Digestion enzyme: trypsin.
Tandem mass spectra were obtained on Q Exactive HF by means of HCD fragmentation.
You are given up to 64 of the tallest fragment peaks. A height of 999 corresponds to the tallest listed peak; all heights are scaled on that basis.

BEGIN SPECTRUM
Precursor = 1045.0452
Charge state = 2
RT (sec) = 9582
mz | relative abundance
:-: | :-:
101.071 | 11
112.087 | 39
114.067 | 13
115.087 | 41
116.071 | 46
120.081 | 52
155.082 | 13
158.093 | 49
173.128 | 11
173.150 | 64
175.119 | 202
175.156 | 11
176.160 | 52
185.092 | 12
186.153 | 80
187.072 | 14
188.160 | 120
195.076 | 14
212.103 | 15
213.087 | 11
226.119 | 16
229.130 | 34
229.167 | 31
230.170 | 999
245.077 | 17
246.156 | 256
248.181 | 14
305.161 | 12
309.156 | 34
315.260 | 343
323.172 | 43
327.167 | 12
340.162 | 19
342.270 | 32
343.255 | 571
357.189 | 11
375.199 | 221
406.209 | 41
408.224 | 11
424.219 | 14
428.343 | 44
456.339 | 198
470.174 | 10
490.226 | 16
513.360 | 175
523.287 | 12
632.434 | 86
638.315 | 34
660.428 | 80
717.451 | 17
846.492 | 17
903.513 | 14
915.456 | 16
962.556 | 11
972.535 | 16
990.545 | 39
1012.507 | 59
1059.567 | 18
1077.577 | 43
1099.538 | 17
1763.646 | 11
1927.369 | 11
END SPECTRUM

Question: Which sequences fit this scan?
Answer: [+229.1629]-LLGFGEGSSPPQTVDEAR [high]

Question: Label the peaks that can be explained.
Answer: Imm-Q at 101.07, Imm-R-NH3 at 112.09, Imm-F at 120.08, y(1)-NH3 at 158.09, y(1) at 175.12, internal SP at 185.09, internal GE at 187.07, internal PQ at 226.12, y(2)-NH3 at 229.13, tag ion at 230.17, internal DE at 245.08, y(2) at 246.16, internal PQT-H2O at 309.16, a(1) at 315.26, internal PPQ at 323.17, internal PQT at 327.17, b(1) at 343.26, y(3)-H2O at 357.19, y(3) at 375.20, internal PPQT at 424.22, a(2) at 428.34, b(2) at 456.34, y(4) at 490.23, b(3) at 513.36, internal PPQTV at 523.29, a(4) at 632.43, internal PPQTVD at 638.32, b(4) at 660.43, b(5) at 717.45, b(6) at 846.49, b(7) at 903.51, y(8) at 915.46, a(8) at 962.56, b(8)-H2O at 972.54, b(8) at 990.55, y(9) at 1012.51, b(9)-H2O at 1059.57, b(9) at 1077.58, y(10) at 1099.54